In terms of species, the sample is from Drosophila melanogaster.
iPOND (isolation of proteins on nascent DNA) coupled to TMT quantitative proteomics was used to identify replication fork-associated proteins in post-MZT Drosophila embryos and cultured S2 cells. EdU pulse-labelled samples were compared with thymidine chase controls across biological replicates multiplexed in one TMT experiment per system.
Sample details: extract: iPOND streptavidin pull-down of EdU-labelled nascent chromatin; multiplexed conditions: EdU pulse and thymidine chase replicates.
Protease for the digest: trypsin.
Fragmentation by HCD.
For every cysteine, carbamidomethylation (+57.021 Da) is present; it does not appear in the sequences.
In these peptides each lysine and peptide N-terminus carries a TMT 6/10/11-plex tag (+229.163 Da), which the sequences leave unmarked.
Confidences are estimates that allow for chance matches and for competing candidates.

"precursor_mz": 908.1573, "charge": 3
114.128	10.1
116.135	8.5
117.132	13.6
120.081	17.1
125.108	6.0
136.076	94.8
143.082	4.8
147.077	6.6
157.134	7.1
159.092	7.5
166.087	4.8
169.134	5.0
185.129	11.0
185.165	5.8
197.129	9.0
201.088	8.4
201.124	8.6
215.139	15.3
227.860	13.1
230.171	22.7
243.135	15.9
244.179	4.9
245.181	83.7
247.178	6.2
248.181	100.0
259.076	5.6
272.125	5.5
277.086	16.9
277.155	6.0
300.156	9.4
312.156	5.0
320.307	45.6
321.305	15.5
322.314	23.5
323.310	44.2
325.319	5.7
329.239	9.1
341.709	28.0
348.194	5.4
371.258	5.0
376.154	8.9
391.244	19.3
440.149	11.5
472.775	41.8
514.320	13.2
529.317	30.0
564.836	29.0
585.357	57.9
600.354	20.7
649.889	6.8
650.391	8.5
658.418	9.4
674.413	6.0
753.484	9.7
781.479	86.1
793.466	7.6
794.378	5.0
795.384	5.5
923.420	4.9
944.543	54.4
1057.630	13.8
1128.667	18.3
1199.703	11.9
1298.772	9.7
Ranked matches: {"VGAGAPVYLAAVM[Oxidation]EYLAAEVLELAG": "good"}
Molecular formula: C122[13C]4H201N26[15N]O37S
Theoretical neutral mass: 2721.4502 Da
Matched intensity: 37%
Bond coverage: 10 of 24
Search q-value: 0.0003
Fragment matches:
136.08 → immonium Y
781.48 → b7
585.36 → b5
944.54 → b8
230.17 → intact tag
1128.67 → b10
1057.63 → b9
514.32 → b4
1199.70 → b11
440.15 → M[Oxidation]EY internal
753.48 → a7
1298.77 → b12
300.16 → AEV internal
329.24 → b1
376.15 → VM[Oxidation]E internal
147.08 → y2
272.13 → AAE internal
348.19 → YLA internal